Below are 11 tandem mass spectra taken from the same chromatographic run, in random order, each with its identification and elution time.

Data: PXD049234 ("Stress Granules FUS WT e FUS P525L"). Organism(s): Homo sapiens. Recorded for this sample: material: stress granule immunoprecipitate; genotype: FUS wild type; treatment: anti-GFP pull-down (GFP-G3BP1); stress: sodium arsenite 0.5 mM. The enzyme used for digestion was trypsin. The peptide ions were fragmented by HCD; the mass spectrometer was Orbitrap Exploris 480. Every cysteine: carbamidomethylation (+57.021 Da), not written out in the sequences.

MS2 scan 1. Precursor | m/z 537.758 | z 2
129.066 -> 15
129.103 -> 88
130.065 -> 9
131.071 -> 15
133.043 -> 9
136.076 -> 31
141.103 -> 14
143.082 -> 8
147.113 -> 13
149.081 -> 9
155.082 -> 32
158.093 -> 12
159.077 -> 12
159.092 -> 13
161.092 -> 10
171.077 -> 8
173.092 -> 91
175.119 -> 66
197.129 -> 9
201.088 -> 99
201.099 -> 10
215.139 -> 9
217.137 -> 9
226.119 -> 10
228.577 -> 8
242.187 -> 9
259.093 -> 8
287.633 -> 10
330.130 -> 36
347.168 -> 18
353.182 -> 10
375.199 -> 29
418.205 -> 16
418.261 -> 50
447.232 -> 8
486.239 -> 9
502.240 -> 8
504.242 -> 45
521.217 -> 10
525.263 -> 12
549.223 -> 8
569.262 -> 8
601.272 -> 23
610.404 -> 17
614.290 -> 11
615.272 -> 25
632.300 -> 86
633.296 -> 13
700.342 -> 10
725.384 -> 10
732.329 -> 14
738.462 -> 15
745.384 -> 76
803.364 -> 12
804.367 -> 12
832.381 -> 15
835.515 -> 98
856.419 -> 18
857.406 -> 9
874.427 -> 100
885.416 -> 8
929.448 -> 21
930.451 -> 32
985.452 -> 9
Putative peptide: AEELQEAER
Match confidence: almost certain, 99%
Identified fragments: 158.093 [y1-NH3], 173.092 [a2], 175.119 [y1], 201.088 [b2], 259.093 [EE internal], 330.130 [b3], 375.199 [y3], 502.240 [y8^2], 504.242 [y4], 614.290 [y5-H2O], 615.272 [y5-NH3], 632.300 [y5], 745.384 [y6], 856.419 [y7-H2O], 857.406 [y7-NH3], 874.427 [y7], 985.452 [y8-H2O]
Eluted at 15.9 min

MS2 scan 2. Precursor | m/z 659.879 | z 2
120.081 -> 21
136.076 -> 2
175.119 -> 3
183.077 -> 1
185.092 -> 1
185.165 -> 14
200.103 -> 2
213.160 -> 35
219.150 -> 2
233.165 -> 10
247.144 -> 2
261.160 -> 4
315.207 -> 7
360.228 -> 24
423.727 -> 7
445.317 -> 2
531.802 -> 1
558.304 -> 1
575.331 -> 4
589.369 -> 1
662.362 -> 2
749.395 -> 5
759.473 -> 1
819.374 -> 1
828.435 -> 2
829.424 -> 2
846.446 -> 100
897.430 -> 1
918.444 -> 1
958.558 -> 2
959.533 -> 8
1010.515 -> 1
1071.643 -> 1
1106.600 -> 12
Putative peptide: VLFIPSSPGVFR
Match confidence: almost certain, 99%
Identified fragments: 120.081 [immonium F], 175.119 [y1], 185.092 [PS internal], 185.165 [a2], 213.160 [b2], 219.150 [VF-CO internal], 233.165 [LF-CO internal], 247.144 [VF internal], 261.160 [LF internal], 360.228 [b3], 423.727 [y8^2], 558.304 [y5-NH3], 575.331 [y5], 662.362 [y6], 749.395 [y7], 828.435 [y8-H2O], 829.424 [y8-NH3], 846.446 [y8], 959.533 [y9], 1106.600 [y10]
Eluted at 35.5 min

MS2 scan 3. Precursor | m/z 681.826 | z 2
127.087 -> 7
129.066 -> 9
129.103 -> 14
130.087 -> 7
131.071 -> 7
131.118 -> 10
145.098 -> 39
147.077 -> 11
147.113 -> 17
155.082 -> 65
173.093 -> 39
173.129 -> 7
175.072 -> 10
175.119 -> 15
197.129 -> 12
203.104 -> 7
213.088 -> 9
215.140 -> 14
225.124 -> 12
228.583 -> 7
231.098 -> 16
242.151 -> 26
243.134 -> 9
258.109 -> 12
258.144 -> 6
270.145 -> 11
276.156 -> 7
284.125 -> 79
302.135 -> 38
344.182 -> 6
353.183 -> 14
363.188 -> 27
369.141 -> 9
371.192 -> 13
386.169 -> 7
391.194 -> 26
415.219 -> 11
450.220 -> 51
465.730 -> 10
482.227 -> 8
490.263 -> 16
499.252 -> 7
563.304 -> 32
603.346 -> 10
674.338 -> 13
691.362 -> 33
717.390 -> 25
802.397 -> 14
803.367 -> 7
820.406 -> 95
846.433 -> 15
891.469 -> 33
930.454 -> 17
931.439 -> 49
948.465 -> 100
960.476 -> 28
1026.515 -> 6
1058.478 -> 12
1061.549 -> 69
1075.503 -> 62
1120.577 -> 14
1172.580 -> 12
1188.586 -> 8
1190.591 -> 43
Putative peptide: SSIDNENLVSER
Match confidence: almost certain, 99%
Identified fragments: 147.077 [a2], 175.072 [b2], 175.119 [y1], 270.145 [b3-H2O], 391.194 [y3], 490.263 [y4], 603.346 [y5], 717.390 [y6], 846.433 [y7], 960.476 [y8], 1058.478 [y9-NH3], 1075.503 [y9], 1188.586 [y10]
Another precursor seems to contribute: ATELQEQLSSEK (2+), giving 147.113 [y1], 173.093 [b2], 276.156 [y2], 302.135 [b3], 363.188 [y3], 415.219 [b4], 450.220 [y4], 563.304 [y5], 691.362 [y6], 820.406 [y7], 948.465 [y8], 1061.549 [y9], 1190.591 [y10]
Eluted at 20.7 min

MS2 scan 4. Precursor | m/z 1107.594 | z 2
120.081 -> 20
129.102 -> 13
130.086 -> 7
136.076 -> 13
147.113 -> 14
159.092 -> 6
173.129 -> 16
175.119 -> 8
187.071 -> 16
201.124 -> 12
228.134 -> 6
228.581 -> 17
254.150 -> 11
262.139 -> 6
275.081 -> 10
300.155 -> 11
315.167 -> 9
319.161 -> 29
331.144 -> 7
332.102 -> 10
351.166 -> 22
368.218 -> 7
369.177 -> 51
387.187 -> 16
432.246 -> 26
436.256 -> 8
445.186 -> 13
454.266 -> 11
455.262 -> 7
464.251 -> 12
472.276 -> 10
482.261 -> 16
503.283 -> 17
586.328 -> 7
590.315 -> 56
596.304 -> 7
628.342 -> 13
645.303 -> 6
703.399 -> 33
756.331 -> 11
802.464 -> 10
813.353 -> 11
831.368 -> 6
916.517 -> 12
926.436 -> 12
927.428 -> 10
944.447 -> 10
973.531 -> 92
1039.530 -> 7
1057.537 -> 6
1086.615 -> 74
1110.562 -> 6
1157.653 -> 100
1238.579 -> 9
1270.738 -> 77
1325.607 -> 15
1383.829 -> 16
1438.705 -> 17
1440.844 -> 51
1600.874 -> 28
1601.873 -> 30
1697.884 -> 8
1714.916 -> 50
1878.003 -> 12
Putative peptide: EGISINCGLLALGNVISALGDK
Match confidence: almost certain, 99%
Identified fragments: 129.102 [y1-H2O], 130.086 [y1-NH3], 147.113 [y1], 173.129 [IS-CO internal], 187.071 [b2], 201.124 [IS internal], 228.134 [IN internal], 262.139 [y2], 275.081 [NC internal], 300.155 [b3], 315.167 [SIN internal], 319.161 [y3], 331.144 [CGL internal], 332.102 [NCG internal], 369.177 [b4-H2O], 387.187 [b4], 432.246 [y4], 445.186 [INCG internal], 482.261 [b5-H2O], 503.283 [y5], 590.315 [y6], 596.304 [b6-H2O], 703.399 [y7], 756.331 [b7-H2O], 802.464 [y8], 813.353 [b8-H2O], 831.368 [b8], 916.517 [y9], 926.436 [b9-H2O], 927.428 [b9-NH3], 944.447 [b9], 973.531 [y10], 1039.530 [b10-H2O], 1057.537 [b10], 1086.615 [y11], 1110.562 [b11-H2O], 1157.653 [y12], 1270.738 [y13], 1383.829 [y14], 1440.844 [y15], 1600.874 [y16], 1601.873 [y16 iso1], 1697.884 [y17-NH3], 1714.916 [y17], 1878.003 [b19-H2O]
Eluted at 45.4 min

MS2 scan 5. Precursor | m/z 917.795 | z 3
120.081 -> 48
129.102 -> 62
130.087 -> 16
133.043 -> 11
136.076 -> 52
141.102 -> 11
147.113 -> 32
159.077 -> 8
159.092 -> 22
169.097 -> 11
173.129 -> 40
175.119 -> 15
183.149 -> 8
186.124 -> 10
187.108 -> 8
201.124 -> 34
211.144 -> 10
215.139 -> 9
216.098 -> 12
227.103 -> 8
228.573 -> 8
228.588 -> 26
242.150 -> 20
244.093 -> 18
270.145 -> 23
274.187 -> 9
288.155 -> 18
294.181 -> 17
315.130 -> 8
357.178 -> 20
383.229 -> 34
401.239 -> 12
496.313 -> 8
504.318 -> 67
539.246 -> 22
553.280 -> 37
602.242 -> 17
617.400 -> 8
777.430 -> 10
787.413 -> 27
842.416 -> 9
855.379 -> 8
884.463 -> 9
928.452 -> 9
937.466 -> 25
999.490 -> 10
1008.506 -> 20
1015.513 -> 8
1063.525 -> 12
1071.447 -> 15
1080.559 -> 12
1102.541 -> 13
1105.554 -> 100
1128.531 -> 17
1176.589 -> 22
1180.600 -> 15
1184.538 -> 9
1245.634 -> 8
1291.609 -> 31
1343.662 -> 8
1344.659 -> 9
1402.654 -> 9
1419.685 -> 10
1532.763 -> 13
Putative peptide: SLSLLSAETMSVLQDAPACCLPLFK
Match confidence: almost certain, 99%
Identified fragments: 120.081 [immonium F], 129.102 [y1-H2O], 130.087 [y1-NH3], 133.043 [immonium C(cam)], 141.102 [AP-CO internal], 147.113 [y1], 159.077 [SA internal], 169.097 [AP internal], 173.129 [a2], 183.149 [LP-CO internal], 187.108 [SV internal], 201.124 [b2], 211.144 [LP internal], 216.098 [QD-CO internal], 242.150 [LQ internal], 244.093 [QD internal], 270.145 [b3-H2O], 288.155 [b3], 294.181 [y2], 315.130 [QDA internal], 357.178 [LQD internal], 383.229 [b4-H2O], 401.239 [b4], 496.313 [b5-H2O], 504.318 [y4], 553.280 [y9^2], 602.242 [PACCL internal], 617.400 [y5], 777.430 [y6], 937.466 [y7], 1008.506 [y8], 1015.513 [b10-H2O], 1102.541 [b11-H2O], 1105.554 [y9], 1176.589 [y10], 1291.609 [y11], 1402.654 [y12-NH3], 1419.685 [y12], 1532.763 [y13]
Eluted at 44.2 min

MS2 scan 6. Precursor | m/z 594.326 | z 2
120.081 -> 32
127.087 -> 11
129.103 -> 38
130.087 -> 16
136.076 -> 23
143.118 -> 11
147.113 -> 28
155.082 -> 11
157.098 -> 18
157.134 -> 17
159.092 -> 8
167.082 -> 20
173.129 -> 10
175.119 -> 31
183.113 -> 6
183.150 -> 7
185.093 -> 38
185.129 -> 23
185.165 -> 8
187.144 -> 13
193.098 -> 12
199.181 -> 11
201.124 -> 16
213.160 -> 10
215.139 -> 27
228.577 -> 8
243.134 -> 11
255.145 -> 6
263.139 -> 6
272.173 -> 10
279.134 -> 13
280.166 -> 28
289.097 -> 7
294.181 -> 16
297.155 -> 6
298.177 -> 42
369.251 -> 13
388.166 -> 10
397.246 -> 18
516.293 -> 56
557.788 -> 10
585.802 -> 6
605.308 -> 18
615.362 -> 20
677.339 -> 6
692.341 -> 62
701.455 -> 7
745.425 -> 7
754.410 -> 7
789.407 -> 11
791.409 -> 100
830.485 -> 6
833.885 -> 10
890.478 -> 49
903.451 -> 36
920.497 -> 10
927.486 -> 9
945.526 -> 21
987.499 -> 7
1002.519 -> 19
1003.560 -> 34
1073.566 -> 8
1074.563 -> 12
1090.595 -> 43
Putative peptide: PSLVVSGIMER
Match confidence: almost certain, 99%
Identified fragments: 157.098 [a2], 167.082 [b2-H2O], 173.129 [SL-CO internal], 175.119 [y1], 183.113 [SL-H2O internal], 185.093 [b2], 185.165 [LV-CO internal], 201.124 [SL internal], 213.160 [LV internal], 280.166 [b3-H2O], 298.177 [b3], 369.251 [a4], 397.246 [b4], 605.308 [y5], 692.341 [y6], 791.409 [y7], 890.478 [y8], 1003.560 [y9], 1073.566 [y10-NH3], 1090.595 [y10]
Eluted at 28.8 min

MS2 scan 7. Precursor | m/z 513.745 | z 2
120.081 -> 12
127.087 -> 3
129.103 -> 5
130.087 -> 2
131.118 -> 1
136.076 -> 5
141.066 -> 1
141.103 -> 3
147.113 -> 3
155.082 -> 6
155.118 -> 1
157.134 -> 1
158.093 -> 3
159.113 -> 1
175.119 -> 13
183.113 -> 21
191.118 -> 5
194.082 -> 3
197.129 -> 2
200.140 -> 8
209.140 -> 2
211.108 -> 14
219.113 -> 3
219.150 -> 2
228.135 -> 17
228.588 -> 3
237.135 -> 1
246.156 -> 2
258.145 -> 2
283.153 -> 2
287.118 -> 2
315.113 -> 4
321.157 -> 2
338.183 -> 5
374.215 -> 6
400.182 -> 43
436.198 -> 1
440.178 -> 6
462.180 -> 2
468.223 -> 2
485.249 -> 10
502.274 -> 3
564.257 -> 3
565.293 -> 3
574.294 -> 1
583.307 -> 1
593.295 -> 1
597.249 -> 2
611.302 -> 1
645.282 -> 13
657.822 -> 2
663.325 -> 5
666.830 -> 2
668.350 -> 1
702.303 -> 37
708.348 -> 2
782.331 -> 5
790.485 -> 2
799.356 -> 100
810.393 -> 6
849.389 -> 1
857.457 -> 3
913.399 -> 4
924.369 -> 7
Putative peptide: LNPGCFYR
Match confidence: almost certain, 99%
Identified fragments: 120.081 [immonium F], 127.087 [PG-CO internal], 136.076 [immonium Y], 155.082 [PG internal], 158.093 [y1-NH3], 175.119 [y1], 200.140 [a2], 211.108 [b2-NH3], 228.135 [b2], 315.113 [PGC internal], 321.157 [y2-NH3], 338.183 [y2], 400.182 [y6^2], 462.180 [PGCF internal], 468.223 [y3-NH3], 485.249 [y3], 645.282 [y4], 702.303 [y5], 782.331 [y6-NH3], 799.356 [y6], 913.399 [y7]
Eluted at 23.2 min

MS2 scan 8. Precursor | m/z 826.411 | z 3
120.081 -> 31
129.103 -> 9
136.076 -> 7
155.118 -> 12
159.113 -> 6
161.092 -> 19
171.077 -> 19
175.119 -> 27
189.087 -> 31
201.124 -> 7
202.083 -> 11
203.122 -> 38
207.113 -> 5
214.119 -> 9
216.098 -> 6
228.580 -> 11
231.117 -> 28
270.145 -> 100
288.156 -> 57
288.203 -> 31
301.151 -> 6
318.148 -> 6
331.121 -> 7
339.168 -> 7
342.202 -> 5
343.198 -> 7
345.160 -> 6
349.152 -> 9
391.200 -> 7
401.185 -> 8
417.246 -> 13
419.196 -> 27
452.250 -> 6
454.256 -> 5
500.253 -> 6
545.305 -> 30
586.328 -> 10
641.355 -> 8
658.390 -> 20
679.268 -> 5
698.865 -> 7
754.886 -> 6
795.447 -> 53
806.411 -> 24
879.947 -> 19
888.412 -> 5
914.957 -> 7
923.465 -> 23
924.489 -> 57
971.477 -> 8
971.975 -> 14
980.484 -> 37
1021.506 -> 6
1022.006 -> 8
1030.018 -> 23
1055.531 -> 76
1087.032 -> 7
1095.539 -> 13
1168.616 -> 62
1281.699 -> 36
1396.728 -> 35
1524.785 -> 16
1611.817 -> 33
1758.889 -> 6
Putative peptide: TSVMVNSFSQDLLMEHIQEIR
Match confidence: almost certain, 99%
Identified fragments: 120.081 [immonium F], 161.092 [a2], 171.077 [b2-H2O], 175.119 [y1], 189.087 [b2], 202.083 [NS internal], 203.122 [VM-CO internal], 214.119 [VN internal], 216.098 [SQ internal], 231.117 [VM internal], 270.145 [b3-H2O], 288.156 [b3], 288.203 [y2], 301.151 [VNS internal], 318.148 [SVM internal], 342.202 [DLL internal], 345.160 [MVN internal], 349.152 [NSF internal], 391.200 [a4], 401.185 [b4-H2O], 417.246 [y3], 419.196 [b4], 500.253 [b5-H2O], 545.305 [y4], 641.355 [y10^2], 658.390 [y5], 698.865 [y11^2], 795.447 [y6], 806.411 [y13^2], 879.947 [y14^2], 914.957 [y15-NH3^2], 923.465 [y15^2], 924.489 [y7], 971.477 [y16-H2O^2], 971.975 [y16-NH3^2], 980.484 [y16^2], 1021.506 [y17-NH3^2], 1022.006 [y17-NH3^2 iso1], 1030.018 [y17^2], 1055.531 [y8], 1087.032 [y18-NH3^2], 1095.539 [y18^2], 1168.616 [y9], 1281.699 [y10], 1396.728 [y11], 1524.785 [y12], 1611.817 [y13], 1758.889 [y14]
Eluted at 37.7 min

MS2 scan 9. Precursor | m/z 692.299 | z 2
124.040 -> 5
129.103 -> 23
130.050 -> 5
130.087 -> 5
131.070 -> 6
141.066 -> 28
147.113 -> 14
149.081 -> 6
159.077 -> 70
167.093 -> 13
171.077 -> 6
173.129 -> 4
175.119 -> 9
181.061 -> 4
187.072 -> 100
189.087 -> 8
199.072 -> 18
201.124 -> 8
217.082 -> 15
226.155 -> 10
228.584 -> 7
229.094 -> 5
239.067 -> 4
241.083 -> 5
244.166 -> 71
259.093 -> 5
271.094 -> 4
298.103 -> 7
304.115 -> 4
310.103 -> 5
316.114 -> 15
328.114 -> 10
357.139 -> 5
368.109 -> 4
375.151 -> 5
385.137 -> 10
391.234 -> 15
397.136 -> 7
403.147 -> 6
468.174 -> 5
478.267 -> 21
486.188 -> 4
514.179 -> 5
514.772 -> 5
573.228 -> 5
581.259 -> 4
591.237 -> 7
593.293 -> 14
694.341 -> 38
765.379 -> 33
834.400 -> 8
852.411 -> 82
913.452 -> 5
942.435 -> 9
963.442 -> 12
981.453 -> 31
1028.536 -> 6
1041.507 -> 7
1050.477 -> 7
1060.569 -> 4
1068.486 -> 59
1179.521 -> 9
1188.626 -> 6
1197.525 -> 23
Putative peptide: GEESESATDSFPK
Match confidence: almost certain, 99%
Identified fragments: 129.103 [y1-H2O], 130.087 [y1-NH3], 147.113 [y1], 159.077 [a2], 187.072 [b2], 189.087 [ES-CO internal], 199.072 [ES-H2O internal], 217.082 [ES internal], 226.155 [y2-H2O], 241.083 [EE-H2O internal], 244.166 [y2], 259.093 [EE internal], 298.103 [b3-H2O], 304.115 [SES internal], 316.114 [b3], 375.151 [a4], 385.137 [b4-H2O], 391.234 [y3], 403.147 [b4], 478.267 [y4], 514.179 [b5-H2O], 593.293 [y5], 694.341 [y6], 765.379 [y7], 834.400 [y8-H2O], 852.411 [y8], 963.442 [y9-H2O], 981.453 [y9], 1050.477 [y10-H2O], 1068.486 [y10], 1179.521 [y11-H2O], 1197.525 [y11]
Eluted at 18.9 min

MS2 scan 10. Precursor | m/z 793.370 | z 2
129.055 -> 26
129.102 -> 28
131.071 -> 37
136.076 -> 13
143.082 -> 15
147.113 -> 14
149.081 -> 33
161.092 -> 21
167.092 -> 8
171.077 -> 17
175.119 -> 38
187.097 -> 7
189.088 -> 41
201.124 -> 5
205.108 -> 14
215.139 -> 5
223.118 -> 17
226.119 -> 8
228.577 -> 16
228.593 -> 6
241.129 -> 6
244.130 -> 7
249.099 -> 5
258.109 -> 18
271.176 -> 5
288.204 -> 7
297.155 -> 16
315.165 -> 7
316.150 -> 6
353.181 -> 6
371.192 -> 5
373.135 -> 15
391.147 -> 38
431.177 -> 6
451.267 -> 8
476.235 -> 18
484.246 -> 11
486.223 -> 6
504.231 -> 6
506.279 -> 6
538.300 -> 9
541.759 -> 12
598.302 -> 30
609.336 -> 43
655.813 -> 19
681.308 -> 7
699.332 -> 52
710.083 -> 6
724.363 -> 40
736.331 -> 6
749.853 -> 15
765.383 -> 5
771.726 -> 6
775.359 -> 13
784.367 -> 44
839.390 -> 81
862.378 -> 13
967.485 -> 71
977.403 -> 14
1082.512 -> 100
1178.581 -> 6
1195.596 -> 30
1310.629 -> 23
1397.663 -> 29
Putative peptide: STSDLDKDDASYLR
Match confidence: almost certain, 99%
Identified fragments: 136.076 [immonium Y], 161.092 [a2], 171.077 [b2-H2O], 175.119 [y1], 189.088 [b2], 244.130 [DK internal], 258.109 [b3-H2O], 271.176 [y2-NH3], 288.204 [y2], 316.150 [SDL internal], 373.135 [b4-H2O], 391.147 [b4], 431.177 [SDLD internal], 451.267 [y3], 476.235 [a5], 484.246 [y8^2], 486.223 [b5-H2O], 504.231 [b5], 538.300 [y4], 541.759 [y9^2], 598.302 [y10^2], 609.336 [y5], 655.813 [y11^2], 699.332 [y12^2], 724.363 [y6], 749.853 [y13^2], 784.367 [precursor-H2O^2], 839.390 [y7], 862.378 [b8], 967.485 [y8], 977.403 [b9], 1082.512 [y9], 1195.596 [y10], 1310.629 [y11], 1397.663 [y12]
Eluted at 20.8 min

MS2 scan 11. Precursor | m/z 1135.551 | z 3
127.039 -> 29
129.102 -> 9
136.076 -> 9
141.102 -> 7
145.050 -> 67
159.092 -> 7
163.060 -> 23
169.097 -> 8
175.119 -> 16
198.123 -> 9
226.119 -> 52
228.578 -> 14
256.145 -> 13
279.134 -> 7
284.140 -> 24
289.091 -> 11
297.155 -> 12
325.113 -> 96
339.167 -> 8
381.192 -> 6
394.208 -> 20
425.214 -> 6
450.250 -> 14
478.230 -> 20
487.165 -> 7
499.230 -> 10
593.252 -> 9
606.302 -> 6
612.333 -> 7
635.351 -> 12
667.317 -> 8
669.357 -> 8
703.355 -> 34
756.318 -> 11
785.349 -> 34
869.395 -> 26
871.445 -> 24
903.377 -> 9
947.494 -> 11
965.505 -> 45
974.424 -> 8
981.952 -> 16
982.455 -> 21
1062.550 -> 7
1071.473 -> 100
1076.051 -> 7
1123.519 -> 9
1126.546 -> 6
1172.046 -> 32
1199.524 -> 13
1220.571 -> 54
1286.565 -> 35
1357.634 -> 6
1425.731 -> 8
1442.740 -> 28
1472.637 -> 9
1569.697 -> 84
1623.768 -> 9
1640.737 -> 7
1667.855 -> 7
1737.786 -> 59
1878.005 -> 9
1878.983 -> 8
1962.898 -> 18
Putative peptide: GVSSPIAGPAQPPPWPQPAPWSQPAFYDSSER
Match confidence: almost certain, 99%
Identified fragments: 129.102 [a2], 136.076 [immonium Y], 141.102 [PA-CO internal], 159.092 [immonium W], 169.097 [PA internal], 175.119 [y1], 226.119 [b3-H2O], 256.145 [PW-CO internal], 284.140 [PW internal], 297.155 [PAQ internal], 381.192 [PPW internal], 394.208 [PAQP internal], 478.230 [y4], 499.230 [PWSQ internal], 593.252 [y5], 606.302 [PPWPQ internal], 612.333 [b7], 667.317 [PAPWSQ internal], 669.357 [b8], 703.355 [PPPWPQ internal], 756.318 [y6], 785.349 [y13^2], 869.395 [y15^2], 903.377 [y7], 947.494 [b11-H2O], 965.505 [b11], 974.424 [y8], 981.952 [y17^2], 982.455 [y17^2 iso1], 1062.550 [b12], 1071.473 [y9], 1123.519 [y19^2], 1172.046 [y20^2], 1199.524 [y10], 1220.571 [y21^2], 1286.565 [y11], 1442.740 [b15], 1472.637 [y12], 1569.697 [y13], 1640.737 [y14], 1667.855 [b17], 1737.786 [y15], 1962.898 [y17]
Eluted at 39.2 min